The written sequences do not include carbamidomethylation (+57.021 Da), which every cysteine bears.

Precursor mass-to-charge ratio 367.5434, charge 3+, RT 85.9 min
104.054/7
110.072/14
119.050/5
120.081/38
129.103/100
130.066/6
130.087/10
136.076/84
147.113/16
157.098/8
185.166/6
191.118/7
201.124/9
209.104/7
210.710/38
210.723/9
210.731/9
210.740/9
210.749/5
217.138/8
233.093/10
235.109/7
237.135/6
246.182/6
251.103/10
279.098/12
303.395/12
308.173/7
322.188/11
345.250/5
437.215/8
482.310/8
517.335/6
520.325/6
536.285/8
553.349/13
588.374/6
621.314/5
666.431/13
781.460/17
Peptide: GVYDLAHVVK (high)
Mods: none; Theoretical neutral mass: 1099.6026 Da; Error: +5.2 ppm; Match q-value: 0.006; Source protein: Small ribosomal subunit protein uS12m (tko, P10735); Location: 128-137; Residues the ladder does not order: G1-V2
Marked peaks: imm(H) (110.072), a2+ (129.103), y1-NH3+ (130.087), imm(Y) (136.076), y1+ (147.113), b2+ (157.098), internal AH (209.104), internal HV (237.135), y2+ (246.182), internal YD-CO (251.103), internal YD (279.098), internal AHV (308.173), internal LAH (322.188), y3+ (345.250), internal DLAH (437.215), y4+ (482.310), y5+ (553.349), y6+ (666.431), y7+ (781.460)

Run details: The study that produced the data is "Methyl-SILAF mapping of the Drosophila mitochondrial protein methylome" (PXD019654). The sample was sourced from Drosophila melanogaster. Peptides were produced with trypsin as the protease. Fragmented using HCD.